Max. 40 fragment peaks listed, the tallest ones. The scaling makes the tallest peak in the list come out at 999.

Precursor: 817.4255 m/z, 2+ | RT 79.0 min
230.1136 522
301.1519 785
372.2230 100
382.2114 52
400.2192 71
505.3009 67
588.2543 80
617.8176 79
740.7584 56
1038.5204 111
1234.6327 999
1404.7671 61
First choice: TQAVPVGDDFVITGSK
How sure: 0.90
Modifications: none; Calculated monoisotopic mass: 1632.8359 Da; Error: +0.3 ppm; Matched intensity: 93%; Bond coverage: 5 of 15; From protein: Short/branched chain specific acyl-CoA dehydrogenase, mitochondrial (RvY_09289-1, A0A1D1VGS3); Location: 186-201; Organism: Ramazzottius varieornatus; Observed mass: 1632.836 Da; Order not shown by the fragments: T1-Q2, P5-V6, G7-V11, I12-K16
Peak identities: y5 505.30 | y10 1038.52 | y12 1234.63 | y12^2 617.82 | b2 230.11 | b3 301.15 | b4 400.22 | b4-H2O 382.21 | a4 372.22

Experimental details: Organisms in this study: Ramazzottius varieornatus and Hypsibius exemplaris. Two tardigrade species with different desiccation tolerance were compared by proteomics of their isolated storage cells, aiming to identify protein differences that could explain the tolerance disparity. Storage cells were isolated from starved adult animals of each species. Storage cells from 100 starved adults per replicate isolated in HBSS, filtered (35 µm), processed with iST kit (lysis, trypsin digestion); nanoLC C18 120 min gradient, Orbitrap Exploris 480 with FAIMS (CV -45/-60), DDA HCD. The protease used was trypsin. Setup: Orbitrap Exploris 480, HCD.